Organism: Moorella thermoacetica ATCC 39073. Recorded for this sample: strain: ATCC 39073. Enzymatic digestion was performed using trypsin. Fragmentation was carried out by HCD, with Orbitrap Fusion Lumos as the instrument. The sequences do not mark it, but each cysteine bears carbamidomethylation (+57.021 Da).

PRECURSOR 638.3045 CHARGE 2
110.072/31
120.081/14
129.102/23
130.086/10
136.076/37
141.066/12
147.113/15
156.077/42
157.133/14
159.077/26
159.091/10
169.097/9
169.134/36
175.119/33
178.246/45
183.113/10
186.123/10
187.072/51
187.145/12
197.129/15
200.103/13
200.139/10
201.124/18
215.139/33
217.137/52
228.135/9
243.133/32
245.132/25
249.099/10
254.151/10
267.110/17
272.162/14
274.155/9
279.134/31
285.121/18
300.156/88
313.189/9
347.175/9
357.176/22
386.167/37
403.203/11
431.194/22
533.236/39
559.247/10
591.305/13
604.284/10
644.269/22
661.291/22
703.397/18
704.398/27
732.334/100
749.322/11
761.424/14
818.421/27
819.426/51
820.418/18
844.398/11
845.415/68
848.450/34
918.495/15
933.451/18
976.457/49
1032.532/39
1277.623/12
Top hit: GEIMIAQFTEH
Posterior probability: 0.99
PTMs: none | Calculated mass: 1274.5965 Da | Error: -1.6 ppm | Share of listed intensity explained: 53% | Cleavages seen: 9 of 10 | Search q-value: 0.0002 | From protein: Transcription attenuation protein MtrB (Moth_1870, Q2RHB9) | Measured neutral mass: 1274.594 Da | Cleavage: one end was not made by the enzyme | Order not fixed by the main ion series: G1-E2
Fragment assignments:
110.07,imm H
120.08,imm F
156.08,y(1)
159.08,a(2)
187.07,b(2)
200.10,int(AQ)
215.14,int(EI-CO)
217.14,int(IM-CO)
243.13,int(EI)
245.13,int(IM)
267.11,y(2)-H2O
272.16,a(3)
285.12,y(2)
300.16,b(3)
313.19,int(IAQ)
386.17,y(3)
403.20,a(4)
431.19,b(4)
533.24,y(4)
644.27,y(5)-NH3
661.29,y(5)
732.33,y(6)
845.42,y(7)
976.46,y(8)